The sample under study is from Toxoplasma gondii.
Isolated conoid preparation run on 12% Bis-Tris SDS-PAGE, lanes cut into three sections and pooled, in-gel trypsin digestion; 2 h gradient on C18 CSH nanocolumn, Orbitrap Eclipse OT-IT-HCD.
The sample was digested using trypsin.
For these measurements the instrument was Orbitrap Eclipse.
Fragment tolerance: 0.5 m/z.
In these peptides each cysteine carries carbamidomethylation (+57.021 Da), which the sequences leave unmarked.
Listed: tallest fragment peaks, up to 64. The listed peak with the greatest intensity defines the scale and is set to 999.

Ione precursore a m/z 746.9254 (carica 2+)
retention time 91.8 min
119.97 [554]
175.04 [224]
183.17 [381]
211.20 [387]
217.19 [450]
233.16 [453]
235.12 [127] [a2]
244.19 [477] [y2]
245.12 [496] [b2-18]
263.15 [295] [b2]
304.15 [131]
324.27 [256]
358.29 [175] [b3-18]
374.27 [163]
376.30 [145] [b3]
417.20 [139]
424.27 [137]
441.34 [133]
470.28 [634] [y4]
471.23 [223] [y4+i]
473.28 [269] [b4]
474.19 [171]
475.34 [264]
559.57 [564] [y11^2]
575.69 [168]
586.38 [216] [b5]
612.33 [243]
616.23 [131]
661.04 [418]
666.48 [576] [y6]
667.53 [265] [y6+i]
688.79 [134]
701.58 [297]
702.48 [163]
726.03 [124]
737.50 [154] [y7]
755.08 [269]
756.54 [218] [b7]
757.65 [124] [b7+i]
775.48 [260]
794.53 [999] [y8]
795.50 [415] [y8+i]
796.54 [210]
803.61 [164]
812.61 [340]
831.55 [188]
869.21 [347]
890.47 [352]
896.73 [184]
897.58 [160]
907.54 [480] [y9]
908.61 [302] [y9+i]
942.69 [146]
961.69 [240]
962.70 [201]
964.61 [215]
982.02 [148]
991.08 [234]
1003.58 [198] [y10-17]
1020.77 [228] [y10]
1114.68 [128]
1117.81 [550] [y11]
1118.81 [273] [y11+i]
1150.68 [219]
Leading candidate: FDLPLLGAPVPEPK, probability 99%
Modified residues: none
Mass error: +1.7 ppm
Explained intensity: 47%
Bonds covered: 9 of 13
Source protein: GAF domain-containing protein (TGME49_270800, S8GIX1)
Position in protein: 745-758
Organism: Toxoplasma gondii
Neutral mass: 1491.836 Da
Order taken from the database: F1-D2, P9-V10, P11-E12, P13-K14